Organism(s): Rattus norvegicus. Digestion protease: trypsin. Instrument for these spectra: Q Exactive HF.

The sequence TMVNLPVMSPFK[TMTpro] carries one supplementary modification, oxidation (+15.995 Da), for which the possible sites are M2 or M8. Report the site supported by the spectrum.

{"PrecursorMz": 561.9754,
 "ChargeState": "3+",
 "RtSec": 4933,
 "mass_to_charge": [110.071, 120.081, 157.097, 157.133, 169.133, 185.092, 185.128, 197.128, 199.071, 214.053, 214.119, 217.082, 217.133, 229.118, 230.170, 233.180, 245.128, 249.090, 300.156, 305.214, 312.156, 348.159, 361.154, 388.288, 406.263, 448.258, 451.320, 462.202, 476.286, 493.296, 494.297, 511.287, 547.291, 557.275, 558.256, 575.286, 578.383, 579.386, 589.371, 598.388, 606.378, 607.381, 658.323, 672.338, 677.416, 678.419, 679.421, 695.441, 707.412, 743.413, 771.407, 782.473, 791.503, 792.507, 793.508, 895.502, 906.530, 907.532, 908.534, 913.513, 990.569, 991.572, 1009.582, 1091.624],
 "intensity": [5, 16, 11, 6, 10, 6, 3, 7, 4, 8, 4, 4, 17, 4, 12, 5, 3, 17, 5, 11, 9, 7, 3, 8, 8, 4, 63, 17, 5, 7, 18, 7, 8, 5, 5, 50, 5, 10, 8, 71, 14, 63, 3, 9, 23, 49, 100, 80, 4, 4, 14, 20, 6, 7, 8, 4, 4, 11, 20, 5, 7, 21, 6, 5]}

TM[Oxidation]VNLPVMSPFK[TMTpro], with M2 as the site. b(2) at 249.090, b(4) at 462.202 and b(5) at 575.286 can be explained by M2 but not by M8.

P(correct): 99%
Interpreted peaks: 451.320: y(1), 598.388: y(2), 695.441: y(3), 782.473: y(4), 913.513: y(5), 249.090: b(2), 348.159: b(3), 462.202: b(4), 575.286: b(5), 672.338: b(6), 771.407: b(7), 678.419: y(3)-NH3, 895.502: y(5)-H2O, 448.258: y(5)-H2O(2+), 1091.624: y(7)-H2O, 185.092: b(2)-CH4SO, 511.287: b(5)-CH4SO, 557.275: b(5)-H2O, 558.256: b(5)-NH3, 707.412: b(7)-CH4SO, 547.291: a(5), 743.413: a(7), 169.133: int PV-CO, 197.128: int PV, 214.119: int VN, 217.133: int PF-CO, 245.128: int PF, 361.154: int M[Oxidation]VN, 120.081: F immonium, 305.214: cleaved tag